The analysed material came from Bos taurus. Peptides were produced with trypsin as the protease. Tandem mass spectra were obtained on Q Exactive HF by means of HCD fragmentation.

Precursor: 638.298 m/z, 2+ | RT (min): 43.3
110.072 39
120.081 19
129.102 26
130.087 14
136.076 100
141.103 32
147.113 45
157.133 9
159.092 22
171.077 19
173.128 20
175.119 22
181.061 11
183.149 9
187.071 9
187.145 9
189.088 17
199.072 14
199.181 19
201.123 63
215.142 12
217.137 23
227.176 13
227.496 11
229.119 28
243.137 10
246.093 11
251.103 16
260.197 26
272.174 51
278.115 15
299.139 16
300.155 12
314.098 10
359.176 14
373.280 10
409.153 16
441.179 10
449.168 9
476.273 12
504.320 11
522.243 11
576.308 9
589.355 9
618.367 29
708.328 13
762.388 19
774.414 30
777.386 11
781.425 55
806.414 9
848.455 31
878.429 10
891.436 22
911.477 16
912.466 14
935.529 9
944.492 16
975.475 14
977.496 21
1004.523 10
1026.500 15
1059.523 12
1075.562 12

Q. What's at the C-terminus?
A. Residue: lysine (K).

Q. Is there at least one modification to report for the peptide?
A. No.

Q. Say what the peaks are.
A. y1 147.113 | y2 260.197 | y3 373.280 | y4 504.320 | y5 618.367 | y6 781.425 | y7 944.492 | y8 1059.523 | y1-18 129.102 | y1-17 130.087 | b2-18 199.072 | b3-18 314.098 | a2 189.088 | int(NML) 359.176 | int(YNM) 409.153 | int(YYN) 441.179 | imm. Y 136.076

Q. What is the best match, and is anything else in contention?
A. ESDYYNMLLK [0.99]
Probable co-eluting peptide: ADLEMQIESLK, 2+, precursor 638.83. Ions: b2 187.071 | b3 300.155 | y4 476.273 | y5 589.355 | y7 848.455 | y8 977.496